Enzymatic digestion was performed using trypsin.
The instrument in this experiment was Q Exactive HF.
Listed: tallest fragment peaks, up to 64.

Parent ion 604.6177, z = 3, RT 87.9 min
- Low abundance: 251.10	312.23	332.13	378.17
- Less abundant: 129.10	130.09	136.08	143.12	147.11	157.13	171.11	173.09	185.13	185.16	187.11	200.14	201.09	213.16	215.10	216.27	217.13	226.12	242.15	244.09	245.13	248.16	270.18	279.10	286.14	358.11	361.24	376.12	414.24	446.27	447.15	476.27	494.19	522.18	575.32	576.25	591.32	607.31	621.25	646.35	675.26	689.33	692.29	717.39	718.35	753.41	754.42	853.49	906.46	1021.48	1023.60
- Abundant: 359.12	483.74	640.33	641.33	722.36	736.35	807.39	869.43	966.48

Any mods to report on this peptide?
Modifications to report: none.

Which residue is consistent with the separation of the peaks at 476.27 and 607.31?
The residue mass of methionine (M) is 131.04, which matches the gap of 131.04.

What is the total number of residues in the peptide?
Length: 16 residues.

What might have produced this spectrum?
NEDYVAVDVAEMDITK
Estimated confidence: confident

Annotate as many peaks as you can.
129.10 (y1-H2O) | 130.09 (y1-NH3) | 136.08 (immonium Y) | 147.11 (y1) | 244.09 (b2) | 248.16 (y2) | 270.18 (VAV internal) | 286.14 (AVD internal) | 332.13 (AEM internal) | 358.11 (EMD-H2O internal) | 359.12 (b3) | 361.24 (y3) | 376.12 (EMD internal) | 378.17 (DYV internal) | 476.27 (y4) | 494.19 (a4) | 522.18 (b4) | 607.31 (y5) | 621.25 (b5) | 675.26 (b6-NH3) | 692.29 (b6) | 718.35 (y6-H2O) | 736.35 (y6) | 807.39 (y7) | 906.46 (y8) | 1021.48 (y9)
Probably co-isolated: GSVPFMAELMK (2+), giving 591.32 (y5) | 722.36 (y6) | 869.43 (y7) | 966.48 (y8)